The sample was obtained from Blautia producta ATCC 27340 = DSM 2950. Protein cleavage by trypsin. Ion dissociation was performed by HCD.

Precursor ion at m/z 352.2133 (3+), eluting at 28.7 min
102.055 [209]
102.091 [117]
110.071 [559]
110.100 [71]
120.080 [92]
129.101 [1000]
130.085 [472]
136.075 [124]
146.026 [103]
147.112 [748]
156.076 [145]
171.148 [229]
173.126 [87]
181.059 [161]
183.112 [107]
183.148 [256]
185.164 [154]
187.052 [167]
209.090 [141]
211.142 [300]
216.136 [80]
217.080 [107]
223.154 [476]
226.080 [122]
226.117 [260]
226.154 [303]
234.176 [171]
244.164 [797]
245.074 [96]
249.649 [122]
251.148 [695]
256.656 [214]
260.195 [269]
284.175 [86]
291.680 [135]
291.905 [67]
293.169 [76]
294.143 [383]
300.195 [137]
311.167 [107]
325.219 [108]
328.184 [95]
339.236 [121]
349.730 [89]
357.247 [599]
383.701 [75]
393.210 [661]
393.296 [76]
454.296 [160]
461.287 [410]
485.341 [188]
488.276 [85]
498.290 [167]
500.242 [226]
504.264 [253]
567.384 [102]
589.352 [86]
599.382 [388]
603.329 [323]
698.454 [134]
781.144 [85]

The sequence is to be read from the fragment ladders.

For precursor m/z 352.2133 and charge 3+: neutral mass 1053.618 Da.

Reading from the C-terminal end, the y series starts at water plus a proton (19.018):
y1 147.112: +128.094 = K
y2 260.195: +113.083 = L/I
y3 357.247: +97.052 = P
y4 485.341: +128.094 = K
y5 599.382: +114.041 = N
y6 698.454: +99.072 = V
Whole peptide (MH+) minus the last y ion: 356.17 = a gap of unknown composition

What the steps support is (356.17 Da)VNKPLK; they leave the rest open. Any L could be I.

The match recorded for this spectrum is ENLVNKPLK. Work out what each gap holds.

356.17: ENL, 356.170 by calculation
Total: 1053.618 Da calculated, 1053.618 Da from the precursor.

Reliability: 0.99
Annotation: a1 (102.055), y1-H2O (129.101), y1-NH3 (130.085), y1 (147.112), b2-H2O (226.080), y2 (260.195), y5-NH3^2+ (291.680), y5^2+ (300.195), y3-H2O (339.236), y6^2+ (349.730), y3 (357.247), y4 (485.341), y5 (599.382), y6 (698.454)